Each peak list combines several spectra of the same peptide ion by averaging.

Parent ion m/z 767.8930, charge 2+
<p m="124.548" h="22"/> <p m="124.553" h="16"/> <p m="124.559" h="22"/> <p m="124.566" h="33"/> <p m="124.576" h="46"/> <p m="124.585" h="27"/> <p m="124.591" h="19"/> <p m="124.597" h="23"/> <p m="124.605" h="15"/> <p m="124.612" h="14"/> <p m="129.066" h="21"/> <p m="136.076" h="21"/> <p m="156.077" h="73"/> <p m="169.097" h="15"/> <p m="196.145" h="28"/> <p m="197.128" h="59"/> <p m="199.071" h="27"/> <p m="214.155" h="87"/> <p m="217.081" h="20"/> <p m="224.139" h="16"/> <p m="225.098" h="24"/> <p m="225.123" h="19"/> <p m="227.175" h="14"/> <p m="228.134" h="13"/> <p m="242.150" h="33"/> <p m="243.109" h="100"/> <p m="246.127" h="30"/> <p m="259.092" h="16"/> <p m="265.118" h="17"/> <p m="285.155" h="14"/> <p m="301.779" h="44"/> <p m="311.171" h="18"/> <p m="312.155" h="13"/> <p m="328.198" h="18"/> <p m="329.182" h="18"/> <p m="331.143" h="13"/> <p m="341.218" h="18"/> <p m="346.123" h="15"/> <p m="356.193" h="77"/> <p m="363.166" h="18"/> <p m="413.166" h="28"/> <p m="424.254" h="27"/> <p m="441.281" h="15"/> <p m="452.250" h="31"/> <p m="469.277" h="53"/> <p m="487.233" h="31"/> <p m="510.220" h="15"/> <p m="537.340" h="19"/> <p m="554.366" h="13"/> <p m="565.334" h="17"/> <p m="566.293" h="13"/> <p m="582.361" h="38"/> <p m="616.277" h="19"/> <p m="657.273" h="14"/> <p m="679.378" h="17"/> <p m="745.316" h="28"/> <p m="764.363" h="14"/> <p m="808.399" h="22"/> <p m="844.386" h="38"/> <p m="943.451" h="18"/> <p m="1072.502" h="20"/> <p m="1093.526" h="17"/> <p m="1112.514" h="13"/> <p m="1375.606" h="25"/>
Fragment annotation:
ion	m/z
Y immonium	136.076
b5-H2O	424.254
y5	764.363
y8	1093.526
Candidate: GVVSVSEIYQYYK
Confidence: 60%
Close rivals: something else (prob. 40%)

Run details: organism=Escherichia coli. How were the ions fragmented? By HCD.